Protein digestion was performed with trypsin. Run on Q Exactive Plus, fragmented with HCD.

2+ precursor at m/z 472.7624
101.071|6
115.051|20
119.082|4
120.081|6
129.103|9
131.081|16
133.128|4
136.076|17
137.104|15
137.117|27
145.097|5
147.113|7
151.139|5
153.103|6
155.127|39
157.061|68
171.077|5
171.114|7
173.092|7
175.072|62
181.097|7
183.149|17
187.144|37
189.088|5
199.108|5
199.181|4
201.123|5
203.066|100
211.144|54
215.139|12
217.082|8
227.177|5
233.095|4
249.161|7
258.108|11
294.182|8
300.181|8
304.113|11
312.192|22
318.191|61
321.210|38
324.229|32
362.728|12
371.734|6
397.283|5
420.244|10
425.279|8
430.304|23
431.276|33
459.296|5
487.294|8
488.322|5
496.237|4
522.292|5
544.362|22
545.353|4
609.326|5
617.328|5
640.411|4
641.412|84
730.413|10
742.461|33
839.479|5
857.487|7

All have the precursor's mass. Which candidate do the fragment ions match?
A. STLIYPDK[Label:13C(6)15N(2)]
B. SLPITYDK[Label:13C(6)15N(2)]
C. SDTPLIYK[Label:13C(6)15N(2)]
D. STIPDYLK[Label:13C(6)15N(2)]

C
Matched b and y ions per candidate: 3 for A, 3 for B, 11 for C and 4 for D.

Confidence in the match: 99%
Peak annotations: 136.076 [Imm-Y], 137.117 [y1-H2O], 155.127 [y1], 171.114 [internal TP-CO], 175.072 [a2], 181.097 [internal TP-H2O], 183.149 [internal PL-CO], 189.088 [internal DT-CO], 199.108 [internal TP], 199.181 [internal LI-CO], 203.066 [b2], 211.144 [internal PL], 217.082 [internal DT], 227.177 [internal LI], 294.182 [internal TPL-H2O], 300.181 [y2-H2O], 304.113 [b3], 312.192 [internal TPL], 318.191 [y2], 321.210 [y5++], 324.229 [internal PLI], 362.728 [y6-H2O++], 371.734 [y6++], 420.244 [y7-H2O++], 425.279 [internal TPLI], 431.276 [y3], 487.294 [internal PLIY], 496.237 [b5-H2O], 544.362 [y4], 609.326 [b6-H2O], 641.412 [y5], 742.461 [y6], 839.479 [y7-H2O], 857.487 [y7]